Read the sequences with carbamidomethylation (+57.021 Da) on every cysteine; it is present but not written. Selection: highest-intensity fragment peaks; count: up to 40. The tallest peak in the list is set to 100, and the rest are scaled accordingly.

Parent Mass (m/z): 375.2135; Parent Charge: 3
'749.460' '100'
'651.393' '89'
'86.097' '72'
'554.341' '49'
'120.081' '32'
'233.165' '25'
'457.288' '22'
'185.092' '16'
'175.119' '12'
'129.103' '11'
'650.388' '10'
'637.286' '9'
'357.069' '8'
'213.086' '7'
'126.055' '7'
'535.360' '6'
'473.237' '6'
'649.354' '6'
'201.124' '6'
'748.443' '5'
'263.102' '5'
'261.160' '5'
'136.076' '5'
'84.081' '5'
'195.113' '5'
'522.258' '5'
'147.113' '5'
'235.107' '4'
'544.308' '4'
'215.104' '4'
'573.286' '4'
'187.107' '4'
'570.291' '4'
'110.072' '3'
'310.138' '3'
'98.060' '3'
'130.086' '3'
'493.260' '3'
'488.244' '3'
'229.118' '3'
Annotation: y6 651.393; Imm-L/I 86.097; y5 554.341; Imm-F 120.081; a2 233.165; y4 457.288; DP-CO internal 185.092; y1 175.119; DP internal 213.086; b4 473.237; y7 748.443; FD internal 263.102; b2 261.160; Imm-K-NH3 84.081; PP internal 195.113; FD-CO internal 235.107; b5 570.291; DPP internal 310.138
Peptide call: IFDPPPPGKR, 99%
Calculated mass: 1122.6186 Da
Error: +0.1 ppm
Bond coverage: 6 of 9
Order not fixed by the main ion series: I1-F2, P7-K9

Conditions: Source species: Arabidopsis thaliana. Sample conditions: strain: Col-0; material: root; treatment: biotin 150 µM, 1 h; extract: streptavidin pull-down of biotinylated proteins. The sample was digested using trypsin. Analysis was carried out on Q Exactive HF. Note that fragments of known charge are reported as if singly charged.